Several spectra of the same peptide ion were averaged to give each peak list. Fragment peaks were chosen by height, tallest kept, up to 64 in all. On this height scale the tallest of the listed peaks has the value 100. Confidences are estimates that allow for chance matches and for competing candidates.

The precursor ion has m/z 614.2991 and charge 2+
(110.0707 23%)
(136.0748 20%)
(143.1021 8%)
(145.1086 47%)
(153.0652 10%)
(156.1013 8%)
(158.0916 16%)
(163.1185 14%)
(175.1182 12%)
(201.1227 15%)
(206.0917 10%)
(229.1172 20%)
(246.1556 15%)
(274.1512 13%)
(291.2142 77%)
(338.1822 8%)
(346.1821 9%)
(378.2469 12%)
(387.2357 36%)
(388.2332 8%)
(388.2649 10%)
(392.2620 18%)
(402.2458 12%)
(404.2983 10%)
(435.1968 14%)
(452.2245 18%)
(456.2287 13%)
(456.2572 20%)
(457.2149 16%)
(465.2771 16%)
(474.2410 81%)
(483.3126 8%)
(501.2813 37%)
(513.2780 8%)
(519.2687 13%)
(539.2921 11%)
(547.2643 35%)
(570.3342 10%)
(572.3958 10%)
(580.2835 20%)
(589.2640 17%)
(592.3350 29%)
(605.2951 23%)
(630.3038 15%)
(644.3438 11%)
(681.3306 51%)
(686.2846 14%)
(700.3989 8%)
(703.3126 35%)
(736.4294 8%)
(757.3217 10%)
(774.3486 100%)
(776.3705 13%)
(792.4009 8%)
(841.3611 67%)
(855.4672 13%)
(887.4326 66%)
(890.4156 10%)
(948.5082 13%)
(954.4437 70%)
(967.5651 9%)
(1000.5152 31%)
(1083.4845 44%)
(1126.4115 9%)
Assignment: (itraq4)-ELC(cam)TQNYR
Posterior probability: 0.99
Theoretical neutral mass: 1226.5836 Da
Explained intensity: 36%
Backbone bonds with an ion: 7 of 7
Stretches of unproven order: none
Ions assigned: 175.1182 -> y1, 338.1822 -> y2, 452.2245 -> y3, 580.2835 -> y4, 681.3306 -> y5, 841.3611 -> y6, 954.4437 -> y7, 274.1512 -> b1, 387.2357 -> b2, 547.2643 -> b3, 776.3705 -> b5, 890.4156 -> b6, 158.0916 -> y1-NH3, 435.1968 -> y3-NH3, 630.3038 -> b4-H2O, 246.1556 -> a1, 519.2687 -> a3, 605.2951 -> precursor-H2O++, 136.0748 -> immonium Y, 145.1086 -> intact tag, 388.2332 -> b2 isotope

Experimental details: Taxon: Plasmodium falciparum. Method used for fragmentation: HCD.